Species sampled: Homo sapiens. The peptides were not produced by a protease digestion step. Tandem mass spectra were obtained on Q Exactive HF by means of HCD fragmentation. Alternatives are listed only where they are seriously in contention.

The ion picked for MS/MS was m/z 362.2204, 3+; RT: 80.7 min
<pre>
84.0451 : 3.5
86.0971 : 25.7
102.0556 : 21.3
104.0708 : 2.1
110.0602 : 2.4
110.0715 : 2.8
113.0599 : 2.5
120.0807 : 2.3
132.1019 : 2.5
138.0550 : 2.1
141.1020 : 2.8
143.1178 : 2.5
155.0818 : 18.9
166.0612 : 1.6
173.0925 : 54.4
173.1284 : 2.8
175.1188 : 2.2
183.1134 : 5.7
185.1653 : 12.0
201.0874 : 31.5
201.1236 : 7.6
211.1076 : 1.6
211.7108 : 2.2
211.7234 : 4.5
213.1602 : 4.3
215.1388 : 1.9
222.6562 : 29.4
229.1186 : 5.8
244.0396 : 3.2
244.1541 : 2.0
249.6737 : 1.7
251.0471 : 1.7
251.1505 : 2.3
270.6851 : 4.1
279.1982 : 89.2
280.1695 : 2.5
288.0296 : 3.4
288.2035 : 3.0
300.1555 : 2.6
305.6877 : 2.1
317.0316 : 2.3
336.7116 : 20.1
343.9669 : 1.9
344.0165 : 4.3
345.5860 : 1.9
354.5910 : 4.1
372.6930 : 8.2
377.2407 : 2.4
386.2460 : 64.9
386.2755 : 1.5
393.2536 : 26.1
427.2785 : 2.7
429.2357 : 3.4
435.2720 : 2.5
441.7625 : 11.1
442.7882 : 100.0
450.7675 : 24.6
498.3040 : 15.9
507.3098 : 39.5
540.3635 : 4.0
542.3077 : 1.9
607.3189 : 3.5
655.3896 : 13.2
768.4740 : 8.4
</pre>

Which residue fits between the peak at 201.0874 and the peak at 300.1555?
The step is 99.0681; valine (V) has residue mass 99.0684 and matches it.

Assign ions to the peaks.
442.7882 y7++
279.1982 y4++
173.0925 a2
507.3098 y8++
201.0874 b2
222.6562 y3++
393.2536 y6++
86.0971 imm. L/I
102.0556 imm. E
336.7116 y5++
498.3040 y8-H2O++
655.3896 y5-NH3
185.1653 internal-VL-CO
768.4740 y6-NH3
201.1236 internal-EV-CO
229.1186 internal-EV
213.1602 internal-VL
270.6851 y4-NH3++
540.3635 y4-NH3
84.0451 imm. E-H2O
288.2035 y2
427.2785 y3-NH3
300.1555 b3
132.1019 y1
211.1076 internal-EV-H2O

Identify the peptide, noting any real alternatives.
AEVLDLRRL
Conf.: 99%